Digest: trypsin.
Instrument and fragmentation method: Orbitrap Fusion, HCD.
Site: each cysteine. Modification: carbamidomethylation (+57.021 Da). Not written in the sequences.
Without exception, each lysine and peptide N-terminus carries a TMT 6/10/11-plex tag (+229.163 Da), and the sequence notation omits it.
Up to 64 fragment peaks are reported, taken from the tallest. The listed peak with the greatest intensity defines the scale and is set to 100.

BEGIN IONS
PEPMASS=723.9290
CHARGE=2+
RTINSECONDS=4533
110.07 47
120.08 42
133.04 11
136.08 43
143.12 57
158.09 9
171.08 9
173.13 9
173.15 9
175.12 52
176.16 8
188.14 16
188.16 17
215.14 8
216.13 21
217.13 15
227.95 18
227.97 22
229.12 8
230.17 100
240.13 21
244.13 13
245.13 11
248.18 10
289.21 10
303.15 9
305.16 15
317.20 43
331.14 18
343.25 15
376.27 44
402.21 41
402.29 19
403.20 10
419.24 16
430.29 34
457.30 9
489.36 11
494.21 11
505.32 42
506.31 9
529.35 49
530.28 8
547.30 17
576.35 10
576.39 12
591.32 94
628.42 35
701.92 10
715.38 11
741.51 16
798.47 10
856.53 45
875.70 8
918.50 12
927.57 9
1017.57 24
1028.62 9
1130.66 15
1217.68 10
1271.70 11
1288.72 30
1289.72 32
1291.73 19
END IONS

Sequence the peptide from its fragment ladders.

The neutral mass is 1445.843 Da for the 2+ precursor at m/z 723.9290.

y series (read from the C-terminus; start 19.018, water plus a proton):
y1 175.12: +156.10 = R
y3 419.24: +244.12 = a gap, perhaps F + P, or L/I + M
y5 591.32: +172.08 = a gap, perhaps A + T
y(n) 918.50: +327.18 = an open gap
y(n) 1017.57: +99.07 = V
y(n) 1130.66: +113.09 = L/I
The gap from the last y ion to the whole peptide (MH+) is 316.19, which corresponds to S with the terminal +229.16

The b ions, taken from the N-terminus, build up from a proton (1.007):
b1 317.20: +316.19 = S with the terminal +229.16
b2 430.29: +113.09 = L/I
b3 529.35: +99.06 = V
b4 628.42: +99.07 = V
b5 741.51: +113.09 = L/I
b6 856.53: +115.02 = D
b7 927.57: +71.04 = A
b8 1028.62: +101.05 = T
Beyond the last b ion, up to the whole peptide (MH+, less water): 400.22 = an open gap

The steps fix SLVVLDAT<244.12>R, where a mass stands for residues that they leave open. Any L could be I.

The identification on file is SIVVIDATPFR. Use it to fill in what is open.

Gap 244.12 -> PF (244.121)
Peptide mass: 1445.845 Da (calculated).

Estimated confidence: 99%
Peaks accounted for: 120.08 [immonium F]; 158.09 [y1-NH3]; 175.12 [y1]; 217.13 [int(PF-CO)]; 229.12 [int(ID)]; 230.17 [intact tag]; 245.13 [int(PF)]; 289.21 [a1]; 305.16 [y2-NH3]; 317.20 [b1]; 402.21 [y3-NH3]; 402.29 [a2]; 419.24 [y3]; 430.29 [b2]; 529.35 [b3]; 591.32 [y5]; 628.42 [b4]; 741.51 [b5]; 856.53 [b6]; 918.50 [y8]; 927.57 [b7]; 1017.57 [y9]; 1028.62 [b8]; 1130.66 [y10]